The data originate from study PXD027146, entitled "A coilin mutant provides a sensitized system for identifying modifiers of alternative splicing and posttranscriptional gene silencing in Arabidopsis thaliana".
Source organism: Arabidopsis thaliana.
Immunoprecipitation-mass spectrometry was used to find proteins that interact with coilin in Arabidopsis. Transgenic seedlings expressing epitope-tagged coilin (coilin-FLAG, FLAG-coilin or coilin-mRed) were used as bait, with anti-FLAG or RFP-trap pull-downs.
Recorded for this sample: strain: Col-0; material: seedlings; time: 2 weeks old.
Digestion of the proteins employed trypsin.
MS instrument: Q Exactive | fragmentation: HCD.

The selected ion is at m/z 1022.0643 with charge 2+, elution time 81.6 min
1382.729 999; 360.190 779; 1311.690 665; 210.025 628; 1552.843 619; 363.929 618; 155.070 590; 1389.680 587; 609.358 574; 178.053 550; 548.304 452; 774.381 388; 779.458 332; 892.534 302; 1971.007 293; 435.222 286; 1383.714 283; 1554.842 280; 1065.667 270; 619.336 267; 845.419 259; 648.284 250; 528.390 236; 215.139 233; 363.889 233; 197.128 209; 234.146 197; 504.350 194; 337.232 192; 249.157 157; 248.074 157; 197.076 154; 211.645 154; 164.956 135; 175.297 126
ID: ITYLGIASC[Carbamidomethyl]TALAVYVLSK [high]
Modified residues: carbamidomethylation on C9 | Formula: C94H155N21O27S | Matched intensity: 45% | Backbone bonds with an ion: 9 of 18 | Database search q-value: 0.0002 | Precursor neutral mass: 2042.114 Da | Order taken from the database: I1-T2, Y3-L4, S8-A11, A13-V14, Y15-L17, S18-K19
What each peak is: 197.128 -> b2-H2O, 215.139 -> b2, 234.146 -> y2, 360.190 -> b3-H2O, 435.222 -> internal TYLG, 548.304 -> b5, 609.358 -> y5, 779.458 -> y7, 892.534 -> y8, 1311.690 -> y12, 1382.729 -> y13, 1552.843 -> y15